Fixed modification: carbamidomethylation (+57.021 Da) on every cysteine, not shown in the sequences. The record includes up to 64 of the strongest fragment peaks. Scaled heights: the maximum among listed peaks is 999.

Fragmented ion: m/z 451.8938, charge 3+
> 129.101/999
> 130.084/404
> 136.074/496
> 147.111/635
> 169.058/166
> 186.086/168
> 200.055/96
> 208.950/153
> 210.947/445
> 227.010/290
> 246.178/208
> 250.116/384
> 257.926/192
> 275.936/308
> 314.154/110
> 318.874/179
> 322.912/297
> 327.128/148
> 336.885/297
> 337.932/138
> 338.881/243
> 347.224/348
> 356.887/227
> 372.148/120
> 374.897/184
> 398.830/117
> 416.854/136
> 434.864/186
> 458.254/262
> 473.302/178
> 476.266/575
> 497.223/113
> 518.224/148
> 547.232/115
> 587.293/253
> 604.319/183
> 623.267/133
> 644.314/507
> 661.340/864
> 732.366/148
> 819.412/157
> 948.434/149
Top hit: NYKESAGQETVK, probability 0.99
Modified residues: none
Elemental formula: C57H92N16O22
Monoisotopic mass: 1352.6572 Da
Measured neutral mass: 1352.660 Da
Fragment ions: 129.101 -> y1-H2O, 130.084 -> y1-NH3, 136.074 -> imm. Y, 147.111 -> y1, 186.086 -> int. GQ, 246.178 -> y2, 250.116 -> a2, 347.224 -> y3, 458.254 -> y4-H2O, 476.266 -> y4, 518.224 -> b4-NH3, 587.293 -> y5-NH3, 604.319 -> y5, 644.314 -> y6-NH3, 661.340 -> y6, 819.412 -> y8

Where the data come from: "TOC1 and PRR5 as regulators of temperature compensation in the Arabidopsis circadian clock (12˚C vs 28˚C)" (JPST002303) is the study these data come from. The sample comes from Arabidopsis thaliana. Enzyme: trypsin. Acquisition details: instrument Orbitrap Exploris 480, fragmentation HCD.